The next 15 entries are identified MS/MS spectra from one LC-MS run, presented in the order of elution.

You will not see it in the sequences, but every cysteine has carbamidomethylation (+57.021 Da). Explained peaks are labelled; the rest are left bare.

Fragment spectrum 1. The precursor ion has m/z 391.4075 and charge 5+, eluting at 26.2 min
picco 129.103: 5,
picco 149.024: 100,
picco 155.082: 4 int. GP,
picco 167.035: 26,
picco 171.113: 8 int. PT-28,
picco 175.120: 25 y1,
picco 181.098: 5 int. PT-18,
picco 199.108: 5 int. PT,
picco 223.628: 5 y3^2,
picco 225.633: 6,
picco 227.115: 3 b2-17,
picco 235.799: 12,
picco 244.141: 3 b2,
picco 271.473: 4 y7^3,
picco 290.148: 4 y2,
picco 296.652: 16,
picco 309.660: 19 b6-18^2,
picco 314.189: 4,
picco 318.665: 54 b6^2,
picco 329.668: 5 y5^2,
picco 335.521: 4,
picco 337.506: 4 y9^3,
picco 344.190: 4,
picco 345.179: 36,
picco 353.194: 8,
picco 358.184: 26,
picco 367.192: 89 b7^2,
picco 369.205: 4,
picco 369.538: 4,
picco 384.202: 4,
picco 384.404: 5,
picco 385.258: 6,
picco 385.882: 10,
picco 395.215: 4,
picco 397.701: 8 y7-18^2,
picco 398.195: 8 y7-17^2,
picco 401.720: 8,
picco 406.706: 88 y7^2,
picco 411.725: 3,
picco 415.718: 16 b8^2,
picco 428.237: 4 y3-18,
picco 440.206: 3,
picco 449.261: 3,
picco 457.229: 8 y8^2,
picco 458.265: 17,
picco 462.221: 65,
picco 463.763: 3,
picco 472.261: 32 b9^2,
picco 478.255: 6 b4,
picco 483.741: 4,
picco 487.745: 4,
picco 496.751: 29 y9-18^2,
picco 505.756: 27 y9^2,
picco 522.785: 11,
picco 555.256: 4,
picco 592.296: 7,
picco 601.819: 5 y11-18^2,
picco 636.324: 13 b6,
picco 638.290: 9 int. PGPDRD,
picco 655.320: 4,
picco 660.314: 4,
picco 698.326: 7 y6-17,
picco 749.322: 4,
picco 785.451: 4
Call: SRPHTGPPLPTPGPDRDR 99%
Calculated mass: 1951.9977 Da
Residues whose order the peaks leave open: S1-R2, P3-H4, T5-G6, P12-G13, P14-D15

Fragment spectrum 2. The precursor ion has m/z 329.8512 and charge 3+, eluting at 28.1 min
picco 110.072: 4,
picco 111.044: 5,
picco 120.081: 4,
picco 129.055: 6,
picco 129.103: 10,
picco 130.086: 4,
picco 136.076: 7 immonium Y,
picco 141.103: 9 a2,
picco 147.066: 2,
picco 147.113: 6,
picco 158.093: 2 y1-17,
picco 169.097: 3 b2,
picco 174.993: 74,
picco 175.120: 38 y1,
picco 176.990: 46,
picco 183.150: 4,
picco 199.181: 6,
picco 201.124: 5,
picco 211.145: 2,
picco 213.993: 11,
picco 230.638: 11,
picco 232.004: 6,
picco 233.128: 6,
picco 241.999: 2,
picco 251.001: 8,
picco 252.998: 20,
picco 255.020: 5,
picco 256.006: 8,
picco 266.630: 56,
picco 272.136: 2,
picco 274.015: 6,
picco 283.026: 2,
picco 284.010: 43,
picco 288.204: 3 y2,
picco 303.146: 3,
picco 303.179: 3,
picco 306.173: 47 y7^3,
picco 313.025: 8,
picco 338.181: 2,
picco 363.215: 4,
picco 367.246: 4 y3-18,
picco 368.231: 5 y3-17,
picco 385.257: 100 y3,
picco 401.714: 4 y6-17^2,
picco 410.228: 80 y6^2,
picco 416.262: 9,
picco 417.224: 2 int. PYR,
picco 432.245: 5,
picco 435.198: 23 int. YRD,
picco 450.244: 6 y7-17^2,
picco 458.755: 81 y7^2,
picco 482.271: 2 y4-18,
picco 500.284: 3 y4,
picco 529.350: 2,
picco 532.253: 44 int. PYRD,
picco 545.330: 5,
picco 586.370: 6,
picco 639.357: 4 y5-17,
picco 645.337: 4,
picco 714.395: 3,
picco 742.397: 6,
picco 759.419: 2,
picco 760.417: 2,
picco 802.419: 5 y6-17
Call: APYRDPLR 99%
Calculated mass: 986.5298 Da
Residues whose order the peaks leave open: Y3-R4

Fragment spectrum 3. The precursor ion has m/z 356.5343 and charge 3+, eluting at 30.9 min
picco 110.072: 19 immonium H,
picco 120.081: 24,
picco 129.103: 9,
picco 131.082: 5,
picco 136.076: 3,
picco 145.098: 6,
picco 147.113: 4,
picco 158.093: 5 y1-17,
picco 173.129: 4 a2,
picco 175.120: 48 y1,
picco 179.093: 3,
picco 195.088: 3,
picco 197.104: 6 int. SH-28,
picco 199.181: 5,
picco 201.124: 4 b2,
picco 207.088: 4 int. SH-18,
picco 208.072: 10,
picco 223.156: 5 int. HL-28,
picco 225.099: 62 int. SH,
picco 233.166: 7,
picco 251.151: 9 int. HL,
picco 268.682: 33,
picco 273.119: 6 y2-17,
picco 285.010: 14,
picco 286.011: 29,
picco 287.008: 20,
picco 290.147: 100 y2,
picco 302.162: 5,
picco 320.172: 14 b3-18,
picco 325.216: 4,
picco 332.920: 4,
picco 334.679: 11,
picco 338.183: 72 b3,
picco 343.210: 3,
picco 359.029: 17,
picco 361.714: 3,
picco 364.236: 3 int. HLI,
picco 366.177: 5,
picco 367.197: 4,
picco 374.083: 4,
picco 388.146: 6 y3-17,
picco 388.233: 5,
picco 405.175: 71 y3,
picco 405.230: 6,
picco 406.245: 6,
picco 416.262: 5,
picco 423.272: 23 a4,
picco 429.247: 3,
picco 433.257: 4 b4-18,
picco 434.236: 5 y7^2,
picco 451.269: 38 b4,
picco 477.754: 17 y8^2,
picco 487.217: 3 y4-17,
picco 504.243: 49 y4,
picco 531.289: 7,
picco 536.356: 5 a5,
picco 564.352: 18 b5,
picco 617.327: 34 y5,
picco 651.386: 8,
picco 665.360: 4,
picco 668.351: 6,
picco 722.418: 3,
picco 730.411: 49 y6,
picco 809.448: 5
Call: LSHLIVDDR 99%
Calculated mass: 1066.5771 Da
Residues whose order the peaks leave open: none

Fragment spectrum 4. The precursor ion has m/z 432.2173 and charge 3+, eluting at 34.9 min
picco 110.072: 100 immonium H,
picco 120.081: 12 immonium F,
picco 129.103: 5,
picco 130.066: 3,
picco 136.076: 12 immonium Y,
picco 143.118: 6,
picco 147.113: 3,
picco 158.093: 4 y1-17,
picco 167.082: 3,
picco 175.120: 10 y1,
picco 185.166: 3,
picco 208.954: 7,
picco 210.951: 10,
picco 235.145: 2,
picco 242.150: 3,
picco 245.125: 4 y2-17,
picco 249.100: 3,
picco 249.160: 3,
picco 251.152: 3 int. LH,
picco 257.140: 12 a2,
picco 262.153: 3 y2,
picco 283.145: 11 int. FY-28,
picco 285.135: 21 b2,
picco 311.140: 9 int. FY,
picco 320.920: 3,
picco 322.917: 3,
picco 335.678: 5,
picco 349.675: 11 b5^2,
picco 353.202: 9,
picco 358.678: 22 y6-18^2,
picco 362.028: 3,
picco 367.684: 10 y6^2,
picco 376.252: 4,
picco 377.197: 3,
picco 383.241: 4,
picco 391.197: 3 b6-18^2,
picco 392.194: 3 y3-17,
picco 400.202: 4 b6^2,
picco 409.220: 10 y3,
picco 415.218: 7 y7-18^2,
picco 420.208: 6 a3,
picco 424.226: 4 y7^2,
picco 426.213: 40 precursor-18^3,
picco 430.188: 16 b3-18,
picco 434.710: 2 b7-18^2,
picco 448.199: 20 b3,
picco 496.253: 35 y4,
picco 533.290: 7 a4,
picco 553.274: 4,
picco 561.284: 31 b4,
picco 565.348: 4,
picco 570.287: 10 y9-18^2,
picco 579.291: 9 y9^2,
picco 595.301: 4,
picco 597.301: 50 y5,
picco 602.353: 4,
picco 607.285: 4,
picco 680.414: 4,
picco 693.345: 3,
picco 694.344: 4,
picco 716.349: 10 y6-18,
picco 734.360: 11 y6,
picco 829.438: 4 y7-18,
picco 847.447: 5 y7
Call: HFYLHTSFSR 99%
Calculated mass: 1293.6255 Da
Residues whose order the peaks leave open: none

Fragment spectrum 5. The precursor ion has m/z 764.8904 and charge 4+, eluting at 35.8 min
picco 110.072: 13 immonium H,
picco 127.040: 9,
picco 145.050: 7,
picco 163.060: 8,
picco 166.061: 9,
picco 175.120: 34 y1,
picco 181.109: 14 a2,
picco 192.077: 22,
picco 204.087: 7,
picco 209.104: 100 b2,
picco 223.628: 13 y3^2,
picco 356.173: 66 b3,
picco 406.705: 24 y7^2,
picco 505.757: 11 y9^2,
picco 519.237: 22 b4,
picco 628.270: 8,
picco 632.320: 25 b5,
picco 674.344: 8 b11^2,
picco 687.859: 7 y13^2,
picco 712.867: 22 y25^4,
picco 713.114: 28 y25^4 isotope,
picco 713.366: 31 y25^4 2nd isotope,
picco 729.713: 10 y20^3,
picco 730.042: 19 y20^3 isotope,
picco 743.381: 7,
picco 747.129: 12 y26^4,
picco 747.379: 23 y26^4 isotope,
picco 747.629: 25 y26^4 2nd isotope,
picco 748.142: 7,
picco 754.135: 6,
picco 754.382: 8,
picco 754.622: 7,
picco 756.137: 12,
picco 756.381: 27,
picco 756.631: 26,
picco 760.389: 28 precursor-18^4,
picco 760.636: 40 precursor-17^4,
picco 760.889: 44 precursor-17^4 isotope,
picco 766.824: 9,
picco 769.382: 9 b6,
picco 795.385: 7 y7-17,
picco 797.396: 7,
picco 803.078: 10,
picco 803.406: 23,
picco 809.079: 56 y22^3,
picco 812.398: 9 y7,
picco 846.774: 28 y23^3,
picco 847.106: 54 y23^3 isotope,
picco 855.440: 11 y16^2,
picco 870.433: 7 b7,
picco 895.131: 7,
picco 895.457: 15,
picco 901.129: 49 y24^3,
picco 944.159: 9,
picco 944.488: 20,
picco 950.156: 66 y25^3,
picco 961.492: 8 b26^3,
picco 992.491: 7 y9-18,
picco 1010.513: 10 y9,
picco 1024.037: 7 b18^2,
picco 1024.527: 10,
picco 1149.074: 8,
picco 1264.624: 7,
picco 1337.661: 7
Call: AHFYLHTSFSRPHTGPPLPTPGPDRDR 90%
Calculated mass: 3055.5165 Da
Residues whose order the peaks leave open: S8-R11, P12-T14, G15-L18, P19-T20, P21-D24, R25-D26

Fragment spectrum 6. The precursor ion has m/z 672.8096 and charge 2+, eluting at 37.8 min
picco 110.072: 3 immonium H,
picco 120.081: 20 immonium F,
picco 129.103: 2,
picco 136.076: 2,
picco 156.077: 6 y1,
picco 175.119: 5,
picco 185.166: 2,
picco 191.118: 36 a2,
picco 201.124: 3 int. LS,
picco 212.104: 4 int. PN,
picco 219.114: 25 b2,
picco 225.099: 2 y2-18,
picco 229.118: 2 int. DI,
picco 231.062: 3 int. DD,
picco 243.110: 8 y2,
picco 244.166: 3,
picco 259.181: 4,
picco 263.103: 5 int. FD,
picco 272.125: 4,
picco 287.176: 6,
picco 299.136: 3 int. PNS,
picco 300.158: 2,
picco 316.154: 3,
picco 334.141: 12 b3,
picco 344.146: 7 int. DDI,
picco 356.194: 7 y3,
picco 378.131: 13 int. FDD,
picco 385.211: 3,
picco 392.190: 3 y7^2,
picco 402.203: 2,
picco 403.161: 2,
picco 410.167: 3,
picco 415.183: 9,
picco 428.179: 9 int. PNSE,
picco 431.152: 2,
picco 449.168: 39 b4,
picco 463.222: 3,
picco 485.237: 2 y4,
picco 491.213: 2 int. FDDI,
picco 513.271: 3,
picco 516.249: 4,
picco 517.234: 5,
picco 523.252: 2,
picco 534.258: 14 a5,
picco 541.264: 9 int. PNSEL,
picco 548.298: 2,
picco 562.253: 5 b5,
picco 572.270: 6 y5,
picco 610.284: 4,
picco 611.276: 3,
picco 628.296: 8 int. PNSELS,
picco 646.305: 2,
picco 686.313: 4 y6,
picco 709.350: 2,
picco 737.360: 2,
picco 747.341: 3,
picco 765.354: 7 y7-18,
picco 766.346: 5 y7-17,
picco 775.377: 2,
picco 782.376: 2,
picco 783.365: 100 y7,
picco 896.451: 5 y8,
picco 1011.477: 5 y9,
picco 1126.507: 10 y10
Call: AFDDIPNSELSH 99%
Calculated mass: 1343.5994 Da
Residues whose order the peaks leave open: A1-F2

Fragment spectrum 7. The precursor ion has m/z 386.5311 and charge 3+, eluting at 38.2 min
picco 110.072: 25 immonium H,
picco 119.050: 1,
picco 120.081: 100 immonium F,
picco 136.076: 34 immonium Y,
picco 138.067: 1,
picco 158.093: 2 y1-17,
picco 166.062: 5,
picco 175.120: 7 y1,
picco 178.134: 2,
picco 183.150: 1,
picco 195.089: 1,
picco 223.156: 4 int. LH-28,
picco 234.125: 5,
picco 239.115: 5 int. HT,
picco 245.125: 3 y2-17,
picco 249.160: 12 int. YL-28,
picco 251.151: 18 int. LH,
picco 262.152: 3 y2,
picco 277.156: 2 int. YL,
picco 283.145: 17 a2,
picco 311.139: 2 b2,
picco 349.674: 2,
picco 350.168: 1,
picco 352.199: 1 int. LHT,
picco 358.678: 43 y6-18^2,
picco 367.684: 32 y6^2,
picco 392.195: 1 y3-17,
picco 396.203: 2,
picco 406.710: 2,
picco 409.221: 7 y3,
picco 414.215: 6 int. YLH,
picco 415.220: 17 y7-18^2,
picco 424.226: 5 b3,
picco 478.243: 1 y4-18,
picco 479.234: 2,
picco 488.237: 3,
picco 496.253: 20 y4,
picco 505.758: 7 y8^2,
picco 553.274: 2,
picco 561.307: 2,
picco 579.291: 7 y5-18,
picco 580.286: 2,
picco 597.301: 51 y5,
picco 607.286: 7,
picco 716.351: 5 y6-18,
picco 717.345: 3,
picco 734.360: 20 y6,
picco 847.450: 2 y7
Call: FYLHTSFSR 99%
Calculated mass: 1156.5665 Da
Residues whose order the peaks leave open: none

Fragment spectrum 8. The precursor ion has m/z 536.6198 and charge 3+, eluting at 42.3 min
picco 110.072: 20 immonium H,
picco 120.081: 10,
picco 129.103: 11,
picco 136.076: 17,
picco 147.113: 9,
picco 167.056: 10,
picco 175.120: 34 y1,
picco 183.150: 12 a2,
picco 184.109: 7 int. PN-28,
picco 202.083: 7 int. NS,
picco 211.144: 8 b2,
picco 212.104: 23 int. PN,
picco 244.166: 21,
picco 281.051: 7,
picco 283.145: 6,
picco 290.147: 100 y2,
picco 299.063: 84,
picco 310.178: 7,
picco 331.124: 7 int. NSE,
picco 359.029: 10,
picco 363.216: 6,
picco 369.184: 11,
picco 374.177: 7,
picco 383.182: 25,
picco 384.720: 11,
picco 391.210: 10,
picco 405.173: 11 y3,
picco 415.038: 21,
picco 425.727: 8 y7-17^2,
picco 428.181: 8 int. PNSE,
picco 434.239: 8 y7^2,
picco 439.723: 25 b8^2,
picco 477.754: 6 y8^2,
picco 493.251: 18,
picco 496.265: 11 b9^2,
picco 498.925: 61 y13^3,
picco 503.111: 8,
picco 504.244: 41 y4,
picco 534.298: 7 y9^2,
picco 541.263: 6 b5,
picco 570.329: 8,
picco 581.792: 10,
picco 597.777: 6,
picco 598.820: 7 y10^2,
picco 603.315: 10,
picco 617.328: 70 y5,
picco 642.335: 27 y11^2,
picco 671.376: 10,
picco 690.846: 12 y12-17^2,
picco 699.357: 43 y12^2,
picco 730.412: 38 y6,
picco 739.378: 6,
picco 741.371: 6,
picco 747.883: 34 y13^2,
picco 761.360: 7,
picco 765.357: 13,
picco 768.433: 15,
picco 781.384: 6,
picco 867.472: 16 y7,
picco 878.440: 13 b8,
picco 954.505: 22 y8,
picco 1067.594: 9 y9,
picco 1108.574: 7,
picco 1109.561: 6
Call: IPNSELSHLIVDDR 99%
Calculated mass: 1606.8315 Da
Residues whose order the peaks leave open: none

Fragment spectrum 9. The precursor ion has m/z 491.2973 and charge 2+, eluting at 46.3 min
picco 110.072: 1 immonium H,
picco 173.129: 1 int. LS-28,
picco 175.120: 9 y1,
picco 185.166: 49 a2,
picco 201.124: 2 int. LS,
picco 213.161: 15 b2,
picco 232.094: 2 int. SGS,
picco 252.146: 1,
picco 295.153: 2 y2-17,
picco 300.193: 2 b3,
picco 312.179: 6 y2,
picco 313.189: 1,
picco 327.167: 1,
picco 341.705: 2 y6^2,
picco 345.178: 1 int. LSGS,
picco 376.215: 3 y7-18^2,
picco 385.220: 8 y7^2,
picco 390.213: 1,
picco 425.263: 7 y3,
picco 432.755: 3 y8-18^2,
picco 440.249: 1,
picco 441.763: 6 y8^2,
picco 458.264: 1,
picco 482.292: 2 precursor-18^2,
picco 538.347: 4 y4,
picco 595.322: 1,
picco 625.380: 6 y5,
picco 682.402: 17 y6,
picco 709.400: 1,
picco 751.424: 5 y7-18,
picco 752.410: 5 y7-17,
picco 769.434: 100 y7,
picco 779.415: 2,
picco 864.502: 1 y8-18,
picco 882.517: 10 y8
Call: VLSGSLLHR 99%
Calculated mass: 980.5767 Da
Residues whose order the peaks leave open: none

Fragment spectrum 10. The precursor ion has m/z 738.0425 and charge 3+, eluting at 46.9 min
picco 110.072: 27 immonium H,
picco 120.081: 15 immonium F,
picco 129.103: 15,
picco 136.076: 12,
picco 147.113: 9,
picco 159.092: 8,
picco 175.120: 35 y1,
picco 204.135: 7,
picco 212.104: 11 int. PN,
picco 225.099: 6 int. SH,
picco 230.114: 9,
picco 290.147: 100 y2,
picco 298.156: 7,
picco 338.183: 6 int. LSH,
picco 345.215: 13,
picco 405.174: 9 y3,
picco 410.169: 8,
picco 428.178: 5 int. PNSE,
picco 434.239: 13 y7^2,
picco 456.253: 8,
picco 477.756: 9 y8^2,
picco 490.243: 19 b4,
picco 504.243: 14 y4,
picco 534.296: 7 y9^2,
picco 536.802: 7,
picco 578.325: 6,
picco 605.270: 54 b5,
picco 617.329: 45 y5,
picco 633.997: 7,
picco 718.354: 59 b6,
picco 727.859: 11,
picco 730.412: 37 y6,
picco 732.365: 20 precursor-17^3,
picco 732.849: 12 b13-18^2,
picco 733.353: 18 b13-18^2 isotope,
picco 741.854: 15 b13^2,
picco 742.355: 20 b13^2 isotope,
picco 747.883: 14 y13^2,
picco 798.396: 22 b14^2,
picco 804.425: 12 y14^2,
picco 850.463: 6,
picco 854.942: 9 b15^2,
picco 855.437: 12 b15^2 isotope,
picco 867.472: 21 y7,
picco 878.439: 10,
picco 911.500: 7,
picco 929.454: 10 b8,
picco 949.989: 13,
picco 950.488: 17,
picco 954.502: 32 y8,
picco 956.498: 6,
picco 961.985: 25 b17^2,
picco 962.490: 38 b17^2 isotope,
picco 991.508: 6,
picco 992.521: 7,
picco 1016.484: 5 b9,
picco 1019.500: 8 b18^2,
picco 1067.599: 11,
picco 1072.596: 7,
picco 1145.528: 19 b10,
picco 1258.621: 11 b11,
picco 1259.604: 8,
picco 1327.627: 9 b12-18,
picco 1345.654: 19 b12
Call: RAFDDIPNSELSHLIVDDR 99%
Calculated mass: 2211.0920 Da
Residues whose order the peaks leave open: R1-D4, P7-N8

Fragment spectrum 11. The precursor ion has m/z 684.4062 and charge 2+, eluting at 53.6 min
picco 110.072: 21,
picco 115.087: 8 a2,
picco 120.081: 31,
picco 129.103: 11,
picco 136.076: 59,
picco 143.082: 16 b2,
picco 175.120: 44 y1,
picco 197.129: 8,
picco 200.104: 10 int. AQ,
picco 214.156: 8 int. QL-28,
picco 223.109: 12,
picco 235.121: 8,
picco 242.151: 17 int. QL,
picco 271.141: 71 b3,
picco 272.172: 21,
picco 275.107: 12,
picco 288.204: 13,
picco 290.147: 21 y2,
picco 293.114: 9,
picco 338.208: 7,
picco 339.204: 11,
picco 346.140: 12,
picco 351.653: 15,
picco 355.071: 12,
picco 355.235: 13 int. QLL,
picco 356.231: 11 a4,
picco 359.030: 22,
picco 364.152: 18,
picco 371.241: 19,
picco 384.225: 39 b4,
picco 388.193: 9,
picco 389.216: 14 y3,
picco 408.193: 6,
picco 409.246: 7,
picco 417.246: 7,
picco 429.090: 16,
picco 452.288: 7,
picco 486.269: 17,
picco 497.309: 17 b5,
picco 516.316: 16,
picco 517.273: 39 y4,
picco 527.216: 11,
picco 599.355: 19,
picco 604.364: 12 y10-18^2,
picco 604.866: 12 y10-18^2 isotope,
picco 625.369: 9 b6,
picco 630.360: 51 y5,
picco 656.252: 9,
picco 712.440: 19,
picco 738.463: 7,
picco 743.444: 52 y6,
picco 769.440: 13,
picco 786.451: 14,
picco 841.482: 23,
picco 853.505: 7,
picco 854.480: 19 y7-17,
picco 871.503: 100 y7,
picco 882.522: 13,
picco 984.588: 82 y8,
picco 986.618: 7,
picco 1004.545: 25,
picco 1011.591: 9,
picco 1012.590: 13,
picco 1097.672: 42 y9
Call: AAQLLQLLQVDR 99%
Calculated mass: 1366.7932 Da
Residues whose order the peaks leave open: none

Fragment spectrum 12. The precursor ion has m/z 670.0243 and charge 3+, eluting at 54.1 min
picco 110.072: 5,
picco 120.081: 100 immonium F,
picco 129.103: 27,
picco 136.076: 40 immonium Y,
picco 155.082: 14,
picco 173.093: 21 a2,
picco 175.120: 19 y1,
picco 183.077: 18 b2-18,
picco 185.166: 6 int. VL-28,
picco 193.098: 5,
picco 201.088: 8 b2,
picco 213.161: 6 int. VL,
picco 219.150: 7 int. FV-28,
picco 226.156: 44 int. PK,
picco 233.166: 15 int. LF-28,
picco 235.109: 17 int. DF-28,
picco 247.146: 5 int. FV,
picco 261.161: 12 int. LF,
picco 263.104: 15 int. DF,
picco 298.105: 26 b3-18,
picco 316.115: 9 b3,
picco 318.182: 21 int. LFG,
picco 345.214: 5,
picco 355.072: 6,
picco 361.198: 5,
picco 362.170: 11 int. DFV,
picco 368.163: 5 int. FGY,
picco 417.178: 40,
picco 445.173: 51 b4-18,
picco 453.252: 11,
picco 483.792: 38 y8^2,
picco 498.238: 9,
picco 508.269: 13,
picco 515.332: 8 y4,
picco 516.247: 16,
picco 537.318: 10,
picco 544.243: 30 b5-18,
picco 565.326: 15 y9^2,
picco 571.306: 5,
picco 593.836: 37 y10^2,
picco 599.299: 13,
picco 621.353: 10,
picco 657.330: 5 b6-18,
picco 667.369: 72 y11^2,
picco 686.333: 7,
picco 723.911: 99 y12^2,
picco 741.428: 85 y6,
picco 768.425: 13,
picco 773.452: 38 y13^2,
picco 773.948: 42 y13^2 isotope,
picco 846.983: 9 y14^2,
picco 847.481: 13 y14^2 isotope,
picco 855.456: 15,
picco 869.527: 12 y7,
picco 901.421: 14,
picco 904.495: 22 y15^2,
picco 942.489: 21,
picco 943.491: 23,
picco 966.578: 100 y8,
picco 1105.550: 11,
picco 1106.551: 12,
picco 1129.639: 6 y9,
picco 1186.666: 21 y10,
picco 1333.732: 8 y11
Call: EADFVLFGYPKPENLLR 99%
Calculated mass: 2007.0466 Da
Residues whose order the peaks leave open: E1-A2, P12-E13, N14-L16

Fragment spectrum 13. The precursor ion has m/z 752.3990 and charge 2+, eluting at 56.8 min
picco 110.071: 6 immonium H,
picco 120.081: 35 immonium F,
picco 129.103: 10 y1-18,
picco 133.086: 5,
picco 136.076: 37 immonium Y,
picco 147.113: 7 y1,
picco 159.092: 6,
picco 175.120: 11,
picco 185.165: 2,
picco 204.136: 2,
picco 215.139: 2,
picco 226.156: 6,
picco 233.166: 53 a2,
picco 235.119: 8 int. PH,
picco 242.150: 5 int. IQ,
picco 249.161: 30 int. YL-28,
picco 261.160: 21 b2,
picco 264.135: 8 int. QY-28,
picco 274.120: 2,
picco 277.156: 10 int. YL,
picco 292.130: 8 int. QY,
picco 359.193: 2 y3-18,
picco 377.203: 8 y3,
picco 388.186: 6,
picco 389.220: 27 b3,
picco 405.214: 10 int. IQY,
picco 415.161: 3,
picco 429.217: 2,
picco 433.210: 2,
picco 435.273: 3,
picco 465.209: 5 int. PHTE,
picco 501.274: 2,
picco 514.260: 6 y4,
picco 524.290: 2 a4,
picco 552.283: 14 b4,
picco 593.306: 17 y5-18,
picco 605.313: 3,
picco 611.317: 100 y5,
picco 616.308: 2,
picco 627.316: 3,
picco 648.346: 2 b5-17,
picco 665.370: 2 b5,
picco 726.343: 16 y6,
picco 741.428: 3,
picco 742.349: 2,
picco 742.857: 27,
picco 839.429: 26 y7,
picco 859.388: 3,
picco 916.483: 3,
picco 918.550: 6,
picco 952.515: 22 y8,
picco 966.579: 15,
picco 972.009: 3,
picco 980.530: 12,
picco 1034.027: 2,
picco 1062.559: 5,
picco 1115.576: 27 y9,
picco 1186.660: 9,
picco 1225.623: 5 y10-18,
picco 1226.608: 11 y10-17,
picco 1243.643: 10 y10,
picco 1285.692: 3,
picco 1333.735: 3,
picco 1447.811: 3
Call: FIQYLLDPHTEK 99%
Calculated mass: 1502.7769 Da
Residues whose order the peaks leave open: F1-I2, T10-E11

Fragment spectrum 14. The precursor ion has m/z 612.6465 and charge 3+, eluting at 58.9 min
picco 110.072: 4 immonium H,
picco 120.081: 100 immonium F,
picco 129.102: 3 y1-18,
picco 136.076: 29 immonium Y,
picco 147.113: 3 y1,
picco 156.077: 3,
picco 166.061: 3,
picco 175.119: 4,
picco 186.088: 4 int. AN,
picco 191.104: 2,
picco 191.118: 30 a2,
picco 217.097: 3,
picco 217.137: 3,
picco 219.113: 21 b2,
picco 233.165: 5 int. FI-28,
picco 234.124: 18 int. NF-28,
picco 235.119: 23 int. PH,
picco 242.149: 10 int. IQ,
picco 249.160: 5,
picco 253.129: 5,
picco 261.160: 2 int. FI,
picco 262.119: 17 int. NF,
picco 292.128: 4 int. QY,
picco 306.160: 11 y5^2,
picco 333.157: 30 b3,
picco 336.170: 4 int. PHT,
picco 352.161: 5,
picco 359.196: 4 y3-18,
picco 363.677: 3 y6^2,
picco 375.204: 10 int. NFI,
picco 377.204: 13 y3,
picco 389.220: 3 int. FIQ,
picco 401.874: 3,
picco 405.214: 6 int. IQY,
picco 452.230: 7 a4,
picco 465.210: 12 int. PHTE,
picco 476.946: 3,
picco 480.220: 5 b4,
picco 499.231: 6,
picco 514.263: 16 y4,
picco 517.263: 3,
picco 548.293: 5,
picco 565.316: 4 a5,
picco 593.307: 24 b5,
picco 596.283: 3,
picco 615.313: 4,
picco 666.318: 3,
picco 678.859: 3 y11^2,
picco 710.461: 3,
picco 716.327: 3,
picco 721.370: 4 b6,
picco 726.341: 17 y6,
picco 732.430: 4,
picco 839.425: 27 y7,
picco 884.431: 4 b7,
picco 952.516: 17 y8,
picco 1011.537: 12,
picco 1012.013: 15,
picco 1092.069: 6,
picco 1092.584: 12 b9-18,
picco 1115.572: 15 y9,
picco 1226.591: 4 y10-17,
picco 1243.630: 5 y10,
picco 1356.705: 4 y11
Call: FANFIQYLLDPHTEK 90%
Calculated mass: 1834.9254 Da
Residues whose order the peaks leave open: F1-A2, T13-E14

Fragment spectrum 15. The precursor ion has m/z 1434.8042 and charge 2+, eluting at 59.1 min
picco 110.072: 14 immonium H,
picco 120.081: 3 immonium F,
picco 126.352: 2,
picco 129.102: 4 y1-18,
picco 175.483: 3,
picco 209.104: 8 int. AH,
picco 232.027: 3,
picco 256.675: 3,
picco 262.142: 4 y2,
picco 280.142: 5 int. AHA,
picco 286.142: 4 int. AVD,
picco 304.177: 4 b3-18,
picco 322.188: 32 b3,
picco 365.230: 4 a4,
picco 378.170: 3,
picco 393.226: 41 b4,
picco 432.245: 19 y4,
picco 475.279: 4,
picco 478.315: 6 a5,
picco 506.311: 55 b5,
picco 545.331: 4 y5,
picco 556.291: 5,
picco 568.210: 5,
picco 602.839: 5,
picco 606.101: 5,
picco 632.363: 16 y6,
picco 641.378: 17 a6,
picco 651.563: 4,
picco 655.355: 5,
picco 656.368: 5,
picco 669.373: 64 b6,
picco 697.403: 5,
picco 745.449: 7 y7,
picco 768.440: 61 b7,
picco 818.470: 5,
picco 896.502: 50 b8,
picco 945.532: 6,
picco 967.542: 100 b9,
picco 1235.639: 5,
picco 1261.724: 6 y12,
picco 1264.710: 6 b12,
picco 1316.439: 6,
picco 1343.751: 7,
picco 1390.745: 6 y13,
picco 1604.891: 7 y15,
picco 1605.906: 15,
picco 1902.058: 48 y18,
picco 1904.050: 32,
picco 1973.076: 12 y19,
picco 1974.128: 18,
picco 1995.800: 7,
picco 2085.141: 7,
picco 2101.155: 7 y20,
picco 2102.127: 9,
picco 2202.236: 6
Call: LAHALYVQAPTVTIEGFLQALSLAVDK 99%
Calculated mass: 2867.5797 Da
Residues whose order the peaks leave open: L1-H3, P10-V12, T13-I14, G16-A20, A24-V25, D26-K27

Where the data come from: The specimen is from Homo sapiens. Fragmentation mode: HCD.